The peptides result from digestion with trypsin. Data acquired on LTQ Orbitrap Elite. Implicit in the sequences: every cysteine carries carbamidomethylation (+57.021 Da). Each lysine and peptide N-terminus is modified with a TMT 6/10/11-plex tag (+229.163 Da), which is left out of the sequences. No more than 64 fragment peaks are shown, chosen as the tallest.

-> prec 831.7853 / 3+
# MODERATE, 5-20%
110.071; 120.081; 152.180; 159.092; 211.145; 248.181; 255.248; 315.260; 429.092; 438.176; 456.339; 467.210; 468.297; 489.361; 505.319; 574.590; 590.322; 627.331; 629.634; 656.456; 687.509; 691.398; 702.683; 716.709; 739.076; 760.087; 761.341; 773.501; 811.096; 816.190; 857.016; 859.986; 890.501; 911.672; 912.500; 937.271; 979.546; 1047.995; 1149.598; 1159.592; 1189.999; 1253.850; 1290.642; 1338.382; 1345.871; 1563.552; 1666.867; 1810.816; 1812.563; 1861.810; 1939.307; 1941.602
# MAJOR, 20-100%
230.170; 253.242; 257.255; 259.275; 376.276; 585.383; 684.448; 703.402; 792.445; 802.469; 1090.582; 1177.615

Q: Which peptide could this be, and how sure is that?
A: LSCIVSSNSPIQSVTWEK
Confidence in the match: 99%

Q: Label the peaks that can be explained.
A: W immonium (159.092) | whole tag (230.170) | a1 (315.260) | y1 (376.276) | y2 (505.319) | b3 (590.322) | y3 (691.398) | b4 (703.402) | y4 (792.445) | b5 (802.469) | b8 (1090.582) | b9-H2O (1159.592) | b9 (1177.615)

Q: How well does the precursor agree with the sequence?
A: Theoretical m/z = 831.7856, thus error = -0.4 ppm.

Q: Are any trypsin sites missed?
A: No site was missed.

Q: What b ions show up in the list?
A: b3, b4, b5, b8 and b9.

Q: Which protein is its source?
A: Uncharacterized protein (MGAL_10B091645, A0A8B6GPV5), residues 466 to 483.